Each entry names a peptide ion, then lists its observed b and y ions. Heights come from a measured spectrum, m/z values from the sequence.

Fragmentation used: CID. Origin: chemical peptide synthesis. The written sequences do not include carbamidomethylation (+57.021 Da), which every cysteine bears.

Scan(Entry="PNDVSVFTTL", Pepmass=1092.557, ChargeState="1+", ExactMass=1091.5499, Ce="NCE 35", m_z=[327.1299, 334.1973, 426.1983, 513.2303, 612.2988, 667.3661, 759.3672, 860.4149, 961.4625, 995.5044], rel_int=[88, 5, 80, 22, 75, 12, 66, 88, 100, 8], annotation=["b3", "y3", "b4", "b5", "b6", "y6", "b7", "b8", "b9", "y9"])

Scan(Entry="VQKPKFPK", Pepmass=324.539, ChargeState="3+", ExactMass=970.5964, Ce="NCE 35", m_z=[147.1128, 196.1206, 228.1343, 244.1656, 291.1921, 308.6945, 364.7263, 372.7420, 391.2340, 413.2527, 436.7713, 616.3817], rel_int=[5, 3, 15, 6, 5, 13, 5, 100, 6, 8, 92, 13], annotation=["y1", "y3^2", "b2", "y2", "b5^2", "y5^2", "b6^2", "y6^2", "y3", "b7^2", "y7^2", "y5"])

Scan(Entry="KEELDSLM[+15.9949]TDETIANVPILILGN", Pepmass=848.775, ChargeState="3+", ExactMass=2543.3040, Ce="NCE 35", m_z=[303.1663, 416.2504, 500.2715, 529.3344, 532.2524, 589.7659, 615.2985, 642.4185, 654.2872, 702.3304, 704.8110, 739.4713, 761.3531, 796.8716, 815.4146, 838.5397, 853.8931, 903.4273, 951.9537, 952.5826, 962.4500, 1008.4957, 1023.6197, 1063.4976, 1065.0377, 1121.5798, 1136.7037, 1178.5245, 1206.6326, 1237.7515, 1307.5671], rel_int=[9, 3, 2, 4, 2, 2, 4, 1, 5, 3, 10, 31, 30, 20, 7, 6, 2, 42, 2, 9, 5, 13, 24, 2, 28, 100, 4, 61, 53, 1, 2], annotation=["y3", "y4", "b4", "y5", "b9^2", "b10^2", "b5", "y6", "b11^2", "b6", "b12^2", "y7", "b13^2", "b14^2", "b7", "y8", "b15^2", "b16^2", "b17^2", "y9", "b8", "b18^2", "y10", "b9", "b19^2", "b20^2", "y11", "b10", "b22^2", "y12", "b11"])

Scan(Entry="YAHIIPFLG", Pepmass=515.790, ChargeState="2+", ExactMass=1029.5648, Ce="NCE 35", m_z=[189.1234, 421.7316, 433.2445, 434.2580, 478.2737, 485.2507, 598.3348, 842.4559], rel_int=[3, 11, 15, 3, 100, 1, 16, 12], annotation=["y2", "b7^2", "y4", "y8^2", "b8^2", "b4", "b5", "b7"])

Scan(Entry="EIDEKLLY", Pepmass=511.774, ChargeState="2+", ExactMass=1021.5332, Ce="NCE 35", m_z=[182.0812, 243.1339, 268.6758, 295.1652, 358.1609, 364.6949, 390.7105, 408.2493, 421.2369, 536.3442, 615.2985, 665.3868, 728.3825, 780.4138, 841.4666, 893.4979], rel_int=[100, 12, 3, 22, 2, 2, 14, 17, 34, 20, 8, 12, 5, 34, 61, 3], annotation=["y1", "b2", "y4^2", "y2", "b3", "b6^2", "y6^2", "y3", "b7^2", "y4", "b5", "y5", "b6", "y6", "b7", "y7"])

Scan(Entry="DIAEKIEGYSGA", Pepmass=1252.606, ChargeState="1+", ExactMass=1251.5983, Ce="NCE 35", m_z=[429.1980, 557.2930, 583.2358, 670.3770, 696.3199, 799.4196, 824.4149, 856.4411, 953.4575, 1019.5044, 1024.4945, 1106.5364, 1137.5786, 1163.5579], rel_int=[14, 17, 2, 72, 6, 85, 32, 23, 23, 100, 31, 64, 48, 34], annotation=["b4", "b5", "y6", "b6", "y7", "b7", "y8", "b8", "y9", "b9", "y10", "b10", "y11", "b11"])

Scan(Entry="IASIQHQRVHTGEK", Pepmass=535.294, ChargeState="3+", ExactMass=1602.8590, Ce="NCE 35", m_z=[185.1284, 272.1605, 413.7301, 434.2245, 467.7645, 477.7594, 513.3031, 517.2987, 546.2889, 571.2834, 585.8282, 610.3182, 650.3621, 664.8627, 666.8602, 670.3519, 710.3762, 729.3840, 745.8948], rel_int=[5, 1, 2, 2, 18, 6, 4, 16, 7, 2, 2, 12, 2, 2, 5, 1, 100, 12, 40], annotation=["b2", "b3", "y7^2", "y4", "b8^2", "y8^2", "b5", "b9^2", "y9^2", "y5", "b10^2", "y10^2", "b6", "b12^2", "y11^2", "y6", "y12^2", "b13^2", "y13^2"])

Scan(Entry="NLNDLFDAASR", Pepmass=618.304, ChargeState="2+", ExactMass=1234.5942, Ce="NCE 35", m_z=[228.1343, 262.1510, 333.1881, 333.6639, 342.1772, 390.2060, 404.2252, 447.7194, 457.2041, 504.7409, 519.2521, 561.2829, 570.2882, 666.3206, 717.3566, 779.4046, 832.3835, 894.4316, 903.4207, 974.4578, 1008.4745, 1061.4899, 1121.5586], rel_int=[20, 31, 30, 6, 6, 3, 15, 4, 16, 9, 52, 39, 39, 93, 16, 27, 11, 33, 5, 19, 100, 2, 2], annotation=["b2", "y2", "y3", "y6^2", "b3", "y7^2", "y4", "y8^2", "b4", "y9^2", "y5", "y10^2", "b5", "y6", "b6", "y7", "b7", "y8", "b8", "b9", "y9", "b10", "y10"])

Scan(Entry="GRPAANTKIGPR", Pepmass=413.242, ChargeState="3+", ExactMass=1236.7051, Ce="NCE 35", m_z=[175.1190, 214.1299, 221.6423, 227.1321, 272.1717, 284.1535, 285.6897, 311.1826, 329.1932, 334.6774, 336.2136, 382.2197, 393.2350, 398.7249, 428.7536, 442.2773, 453.2568, 455.2669, 464.2722, 483.7776, 512.7985, 532.3040, 567.2997, 570.3722, 668.3475, 671.4199, 796.4424], rel_int=[6, 7, 2, 2, 10, 3, 8, 3, 46, 10, 6, 7, 4, 5, 2, 100, 11, 23, 2, 2, 17, 2, 22, 13, 27, 3, 4], annotation=["y1", "b2", "y4^2", "b5^2", "y2", "b6^2", "y5^2", "b3", "y3", "b7^2", "y6^2", "b4", "y7^2", "b8^2", "y8^2", "y4", "b5", "b9^2", "y9^2", "b10^2", "y10^2", "b11^2", "b6", "y5", "b7", "y6", "b8"])

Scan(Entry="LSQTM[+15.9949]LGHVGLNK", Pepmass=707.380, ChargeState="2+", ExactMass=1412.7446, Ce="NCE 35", m_z=[261.1557, 329.1819, 362.7086, 374.2398, 419.2507, 430.2296, 431.2613, 492.7684, 520.7633, 530.3297, 543.2922, 577.2650, 607.3215, 634.3268, 650.8375, 667.3886, 690.3491, 724.4100, 747.3705, 837.4941, 884.4294, 983.4979, 984.5295, 1040.5193, 1085.5771, 1153.6034, 1213.6357, 1267.6464], rel_int=[26, 4, 6, 12, 2, 10, 98, 4, 4, 64, 16, 22, 48, 26, 50, 54, 44, 100, 6, 72, 44, 76, 78, 20, 48, 40, 2, 22], annotation=["y2", "b3", "y7^2", "y3", "y8^2", "b4", "y4", "y9^2", "b10^2", "y5", "y10^2", "b5", "y11^2", "b12^2", "y12^2", "y6", "b6", "y7", "b7", "y8", "b8", "b9", "y9", "b10", "y10", "b11", "y11", "b12"])

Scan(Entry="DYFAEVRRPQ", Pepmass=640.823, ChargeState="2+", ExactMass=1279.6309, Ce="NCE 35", m_z=[244.1292, 279.0975, 328.2036, 400.2303, 426.1660, 497.2031, 501.7776, 519.2618, 567.7881, 583.3093, 626.2457, 655.3998, 881.4152, 1037.5164], rel_int=[2, 4, 8, 3, 4, 2, 3, 13, 4, 100, 1, 2, 3, 2], annotation=["y2", "b2", "y5^2", "y3", "b3", "b4", "y8^2", "b8^2", "b9^2", "y9^2", "b5", "y5", "b7", "b8"])